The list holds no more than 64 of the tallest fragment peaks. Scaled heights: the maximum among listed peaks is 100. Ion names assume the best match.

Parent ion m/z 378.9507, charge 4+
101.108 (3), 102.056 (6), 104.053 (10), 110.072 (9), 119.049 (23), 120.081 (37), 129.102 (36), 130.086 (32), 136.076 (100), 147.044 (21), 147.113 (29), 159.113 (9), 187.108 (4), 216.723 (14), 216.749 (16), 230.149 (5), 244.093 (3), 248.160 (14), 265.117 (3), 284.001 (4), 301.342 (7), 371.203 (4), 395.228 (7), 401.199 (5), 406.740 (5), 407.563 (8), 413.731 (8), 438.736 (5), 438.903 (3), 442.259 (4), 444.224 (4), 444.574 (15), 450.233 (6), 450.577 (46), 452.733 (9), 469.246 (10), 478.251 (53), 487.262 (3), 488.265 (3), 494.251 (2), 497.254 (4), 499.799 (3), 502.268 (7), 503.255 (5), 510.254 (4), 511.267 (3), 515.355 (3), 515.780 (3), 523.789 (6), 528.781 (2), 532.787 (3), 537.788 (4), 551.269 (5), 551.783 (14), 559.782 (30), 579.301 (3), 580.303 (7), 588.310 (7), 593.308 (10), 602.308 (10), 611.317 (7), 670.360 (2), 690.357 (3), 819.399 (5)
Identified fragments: y1 +K 147.113, y2 +T 248.160, y3 +F 395.228, y4 +D 510.254, y9++ 532.787, y10+++ +R 407.563, y11+++ +E 450.577, b7++ 452.733, b8++ +V 502.268, b9++ +D 559.782, y1-H2O 129.102, y1-NH3 130.086, y2-H2O 230.149, y7-H2O++ 438.736, y8-H2O++ 488.265, y9-H2O++ 523.789, b7-NH3++ 444.224, b9-NH3++ 551.269, a2 265.117, immonium K 101.108, immonium E 102.056, immonium F 120.081, immonium Y 136.076
Suggested sequence: YERAVREVDFTK
How sure: almost certain, 99%
Elemental formula: C67H105N19O21 | Calculated mass: 1511.7732 Da | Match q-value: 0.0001 | From protein: Unconventional myosin-XVIIIa (Myo18a, Q9JMH9) | Position in protein: 1371-1382 | Residues the ladder does not order: A4-E7

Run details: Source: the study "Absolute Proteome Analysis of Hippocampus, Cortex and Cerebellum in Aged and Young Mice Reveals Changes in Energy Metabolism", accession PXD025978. The sample was prepared from Mus musculus. The digestion used trypsin. Acquisition details: instrument Q Exactive HF, fragmentation HCD.